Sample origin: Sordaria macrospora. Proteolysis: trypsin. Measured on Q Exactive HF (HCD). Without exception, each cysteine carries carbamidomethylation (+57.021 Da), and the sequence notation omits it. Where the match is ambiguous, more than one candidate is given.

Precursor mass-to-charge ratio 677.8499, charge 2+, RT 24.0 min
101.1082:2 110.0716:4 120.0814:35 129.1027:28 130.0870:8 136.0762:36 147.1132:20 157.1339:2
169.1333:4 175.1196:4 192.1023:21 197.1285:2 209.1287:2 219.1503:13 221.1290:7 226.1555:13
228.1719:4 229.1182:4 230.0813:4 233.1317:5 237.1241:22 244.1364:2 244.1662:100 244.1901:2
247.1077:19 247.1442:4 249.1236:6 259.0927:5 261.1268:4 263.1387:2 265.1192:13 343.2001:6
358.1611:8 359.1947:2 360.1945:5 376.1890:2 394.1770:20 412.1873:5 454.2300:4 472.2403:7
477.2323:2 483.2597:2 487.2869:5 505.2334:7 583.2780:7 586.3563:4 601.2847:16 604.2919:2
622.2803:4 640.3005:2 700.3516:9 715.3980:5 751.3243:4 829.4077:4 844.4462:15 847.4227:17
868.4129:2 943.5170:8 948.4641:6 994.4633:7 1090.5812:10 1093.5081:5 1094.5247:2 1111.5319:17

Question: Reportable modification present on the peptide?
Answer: No modification to report.

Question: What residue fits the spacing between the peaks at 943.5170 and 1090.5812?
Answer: Observed difference: 147.0642. Matching residue: phenylalanine (F). Residue mass: 147.0684.

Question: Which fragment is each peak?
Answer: 147.11: y1, 244.17: y2, 359.19: y3, 487.29: y4, 586.36: y5, 715.40: y6, 844.45: y7, 943.52: y8, 1090.58: y9, 265.12: b2, 412.19: b3, 640.30: b5, 868.41: b7, 1111.53: b9, 129.10: y1-H2O, 130.09: y1-NH3, 226.16: y2-H2O, 247.11: b2-H2O, 394.18: b3-H2O, 751.32: b6-H2O, 237.12: a2, 219.15: internal-FV-CO, 221.13: internal-TF-CO, 228.17: internal-VK, 229.12: internal-VE, 247.14: internal-FV, 249.12: internal-TF, 259.09: internal-EE, 343.20: internal-VKD, 358.16: internal-VEE, 376.19: internal-FVE, 472.24: internal-EVKD, 477.23: internal-TFVE, 505.23: internal-FVEE, 101.11: immonium K, 120.08: immonium F, 136.08: immonium Y

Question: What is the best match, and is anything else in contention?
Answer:
1) YTFVEEVKDPK [almost certain]

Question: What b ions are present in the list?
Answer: b2, b3, b5, b7 and b9.

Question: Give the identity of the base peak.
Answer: The signal at m/z 244.1662 corresponds to y2, namely the last 2 residues (PK), charge 1+.

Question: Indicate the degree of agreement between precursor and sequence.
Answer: The theoretical value, m/z 677.8481, yields a relative error of +2.7 ppm.

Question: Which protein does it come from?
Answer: T-complex protein 1 subunit zeta (SMACR_06051, A0A8S8ZLC5), residues 361 to 371.